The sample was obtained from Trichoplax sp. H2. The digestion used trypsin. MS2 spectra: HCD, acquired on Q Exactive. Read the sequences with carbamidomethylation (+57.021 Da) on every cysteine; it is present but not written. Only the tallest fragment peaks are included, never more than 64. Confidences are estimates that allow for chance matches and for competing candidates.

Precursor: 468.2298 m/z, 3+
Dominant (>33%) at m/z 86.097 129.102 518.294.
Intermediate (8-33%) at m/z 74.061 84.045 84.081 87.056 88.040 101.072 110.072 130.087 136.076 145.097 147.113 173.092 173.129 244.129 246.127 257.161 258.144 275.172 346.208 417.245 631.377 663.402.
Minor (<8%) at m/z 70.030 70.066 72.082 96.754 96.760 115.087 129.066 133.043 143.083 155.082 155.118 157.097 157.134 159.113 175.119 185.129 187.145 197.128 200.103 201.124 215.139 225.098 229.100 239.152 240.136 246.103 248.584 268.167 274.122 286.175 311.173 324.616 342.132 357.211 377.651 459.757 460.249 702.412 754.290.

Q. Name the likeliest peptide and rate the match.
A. NSHCTTALTAAQK [confident, 99%]

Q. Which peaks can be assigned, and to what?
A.
- 74.061: y1++
- 84.045: Imm-Q-NH3
- 84.081: Imm-K-NH3
- 86.097: Imm-L/I
- 87.056: a1+
- 101.072: Imm-Q
- 110.072: Imm-H
- 115.087: internal AA-CO
- 129.102: y1-H2O+
- 130.087: y1-NH3+
- 133.043: Imm-C(cam)
- 143.083: internal AA
- 145.097: internal TA-CO
- 147.113: y1+
- 155.082: internal TA-H2O
- 157.134: internal AL-CO
- 173.092: internal TA
- 185.129: internal AL
- 187.145: internal LT-CO
- 197.128: internal LT-H2O
- 200.103: internal AQ
- 215.139: internal LT
- 225.098: internal SH
- 244.129: internal TAA
- 257.161: y2-H2O+
- 258.144: y2-NH3+
- 268.167: internal TAL-H2O
- 275.172: y2+
- 286.175: internal TAL
- 342.132: b6-H2O++
- 346.208: y3+
- 357.211: internal ALTA
- 377.651: b7-H2O++
- 417.245: y4+
- 518.294: y5+
- 631.377: y6+
- 702.412: y7+
- 754.290: b7-H2O+

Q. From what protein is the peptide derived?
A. Carboxypeptidase (TRIADDRAFT_64355, B3SBA1, Trichoplax adhaerens), residues 245 to 257.

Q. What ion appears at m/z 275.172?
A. At m/z 275.172: y2+, corresponding to the last 2 residues (QK), charge 1+.